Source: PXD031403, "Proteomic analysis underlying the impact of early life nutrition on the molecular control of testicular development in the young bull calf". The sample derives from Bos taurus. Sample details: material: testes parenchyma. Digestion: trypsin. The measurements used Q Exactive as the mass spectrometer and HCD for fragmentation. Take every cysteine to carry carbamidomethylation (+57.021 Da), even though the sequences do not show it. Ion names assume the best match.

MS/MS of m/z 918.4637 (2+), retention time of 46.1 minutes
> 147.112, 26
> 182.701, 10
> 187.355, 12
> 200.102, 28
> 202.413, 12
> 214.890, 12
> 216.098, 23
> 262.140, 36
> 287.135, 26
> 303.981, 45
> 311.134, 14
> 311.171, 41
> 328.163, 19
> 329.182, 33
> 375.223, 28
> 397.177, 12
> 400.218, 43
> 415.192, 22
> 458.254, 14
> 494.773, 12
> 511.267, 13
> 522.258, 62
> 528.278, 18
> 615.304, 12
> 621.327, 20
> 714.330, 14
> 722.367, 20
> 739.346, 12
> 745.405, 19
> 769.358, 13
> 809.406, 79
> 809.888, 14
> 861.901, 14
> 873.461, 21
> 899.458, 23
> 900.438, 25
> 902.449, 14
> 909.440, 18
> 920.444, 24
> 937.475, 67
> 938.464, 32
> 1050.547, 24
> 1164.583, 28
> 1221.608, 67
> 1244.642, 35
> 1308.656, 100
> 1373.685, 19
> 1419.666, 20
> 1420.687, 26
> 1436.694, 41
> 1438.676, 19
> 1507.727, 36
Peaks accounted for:
ion	m/z
y(1) +K	147.112
y(2) +D	262.140
y(3) +L	375.223
y(4) +M(+15.99)	522.258
y(5) +V	621.327
y(6) +T	722.367
y(7) +S	809.406
y(8) +Q	937.475
y(9) +I	1050.547
y(10) +N	1164.583
y(11) +G	1221.608
y(12) +S	1308.656
y(13) +Q	1436.694
y(14) +A	1507.727
b(3) +ISQ	329.182
b(4) +A	400.218
b(5) +Q	528.278
b(6) +S	615.304
b(9) +GNI	899.458
y(7)-CH4SO	745.405
y(8)-CH4SO	873.461
y(8)-NH3	920.444
y(12)-CH4SO	1244.642
y(13)-NH3	1419.666
y(15)-NH3(2+)	809.888
b(3)-H2O	311.171
b(8)-NH3	769.358
internal-QA	200.102
internal-SQ	216.098
internal-SQA	287.135
internal-QAQ	328.163
internal-SQAQ	415.192
Plausible peptides:
- ISQAQSGNIQSTVM(+15.99)LDK, confident, 99%
Theoretical neutral mass: 1834.9095 Da | Intensity explained: 75% | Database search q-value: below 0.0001 | Protein's organism: Bos taurus | Stretches of unproven order: I1-Q3